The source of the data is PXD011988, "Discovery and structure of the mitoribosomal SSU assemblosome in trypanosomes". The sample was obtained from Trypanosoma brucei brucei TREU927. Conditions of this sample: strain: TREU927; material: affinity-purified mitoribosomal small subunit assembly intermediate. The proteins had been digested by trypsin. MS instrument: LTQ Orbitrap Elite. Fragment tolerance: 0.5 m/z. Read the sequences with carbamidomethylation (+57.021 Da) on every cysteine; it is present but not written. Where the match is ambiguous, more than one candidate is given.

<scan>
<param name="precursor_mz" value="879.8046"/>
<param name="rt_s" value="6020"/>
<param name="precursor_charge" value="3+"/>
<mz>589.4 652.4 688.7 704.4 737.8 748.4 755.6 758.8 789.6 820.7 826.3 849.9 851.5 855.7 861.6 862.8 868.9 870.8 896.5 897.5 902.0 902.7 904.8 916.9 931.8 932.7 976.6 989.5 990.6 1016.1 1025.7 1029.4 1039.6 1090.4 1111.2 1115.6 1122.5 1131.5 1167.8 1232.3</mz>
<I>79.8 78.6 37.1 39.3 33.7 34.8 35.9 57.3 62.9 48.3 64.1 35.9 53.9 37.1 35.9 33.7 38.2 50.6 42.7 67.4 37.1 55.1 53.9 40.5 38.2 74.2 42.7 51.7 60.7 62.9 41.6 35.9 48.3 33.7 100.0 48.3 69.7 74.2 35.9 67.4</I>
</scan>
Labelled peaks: 589.4 -> y5, 1122.5 -> b9, 1232.3 -> b22^2, 789.6 -> y7, 758.8 -> y14^2, 902.7 -> y8, 989.5 -> y9, 1115.6 -> y20^2, 896.5 -> y16^2, 704.4 -> b12^2
Candidate peptides:
#1 LM[Oxidation]FPILDEFSPTQLSLTVTELAR [0.90]
PTMs: oxidation on M2
Precursor error: +5.6 ppm
Intensity explained: 28%
From protein: RNA-editing substrate-binding complex 8 protein HEAT repeats domain-containing protein (Tb10.6k15.0150, Q389W4)
Order not shown by the fragments: L1-F3, P4-D7, E8-F9, S10-T12, Q13-L14, T17-V18, T19-A22